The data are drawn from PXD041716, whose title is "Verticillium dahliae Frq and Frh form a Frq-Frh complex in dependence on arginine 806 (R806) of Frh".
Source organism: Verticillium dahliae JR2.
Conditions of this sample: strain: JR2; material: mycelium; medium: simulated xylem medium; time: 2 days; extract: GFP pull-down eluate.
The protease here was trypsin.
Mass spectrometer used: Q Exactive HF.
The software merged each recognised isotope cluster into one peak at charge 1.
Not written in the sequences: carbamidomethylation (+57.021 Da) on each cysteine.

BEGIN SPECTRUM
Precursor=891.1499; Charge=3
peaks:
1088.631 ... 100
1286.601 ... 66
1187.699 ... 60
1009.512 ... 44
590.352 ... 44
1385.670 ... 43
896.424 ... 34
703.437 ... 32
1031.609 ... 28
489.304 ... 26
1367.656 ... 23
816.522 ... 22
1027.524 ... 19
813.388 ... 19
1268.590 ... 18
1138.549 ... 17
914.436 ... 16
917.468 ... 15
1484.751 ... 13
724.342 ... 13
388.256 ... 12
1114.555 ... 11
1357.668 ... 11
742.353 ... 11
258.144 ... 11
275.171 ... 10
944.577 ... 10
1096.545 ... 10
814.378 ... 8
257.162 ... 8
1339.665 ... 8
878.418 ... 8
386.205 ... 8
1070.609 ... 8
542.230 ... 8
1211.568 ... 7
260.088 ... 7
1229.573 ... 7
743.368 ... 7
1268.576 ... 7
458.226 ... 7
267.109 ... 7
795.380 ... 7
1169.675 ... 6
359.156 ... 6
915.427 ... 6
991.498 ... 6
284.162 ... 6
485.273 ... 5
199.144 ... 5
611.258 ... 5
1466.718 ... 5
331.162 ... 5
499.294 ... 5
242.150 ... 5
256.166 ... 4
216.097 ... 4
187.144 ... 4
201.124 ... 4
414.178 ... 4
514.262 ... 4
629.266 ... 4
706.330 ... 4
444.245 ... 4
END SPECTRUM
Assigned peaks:
  275.17 y_2 +QK
  388.26 y_3 +L
  489.30 y_4 +T
  590.35 y_5 +T
  703.44 y_6 +I
  816.52 y_7 +I
  944.58 y_8 +Q
  1031.61 y_9 +S
  1088.63 y_10 +G
  1187.70 y_11 +V
  267.11 b_2 +EH
  414.18 b_3 +F
  542.23 b_4 +Q
  629.27 b_5 +S
  742.35 b_6 +L
  813.39 b_7 +A
  914.44 b_8 +T
  1027.52 b_9 +L
  514.26 b_9²⁺
  1114.56 b_10 +S
  1229.57 b_11 +D
  1286.60 b_12 +G
  1385.67 b_13 +V
  1484.75 b_14 +V
  257.16 y_2-H2O
  258.14 y_2-NH3
  1070.61 y_10-H2O
  611.26 b_5-H2O
  724.34 b_6-H2O
  795.38 b_7-H2O
  896.42 b_8-H2O
  1009.51 b_9-H2O
  1096.55 b_10-H2O
  1211.57 b_11-H2O
  1268.59 b_12-H2O
  1367.66 b_13-H2O
  1466.72 b_14-H2O
  1357.67 a_13
  199.14 int. VV
  201.12 int. SL
  216.10 int. QS
  242.15 int. QI
  256.17 int. GVV
  260.09 int. SDG
  359.16 int. SDGV
  386.21 int. GSQI
  444.25 int. TTLQ
Top candidate: EHFQSLATLSDGVVVGSQIITTLQK
How sure: near certain
Share of listed intensity explained: 87%
Backbone bonds with an ion: 22 of 24
Protein match: Tryptophan synthase (BJF96_g1272, A0A2J8E7Z8)
Position in protein: 219-243
Species: Verticillium dahliae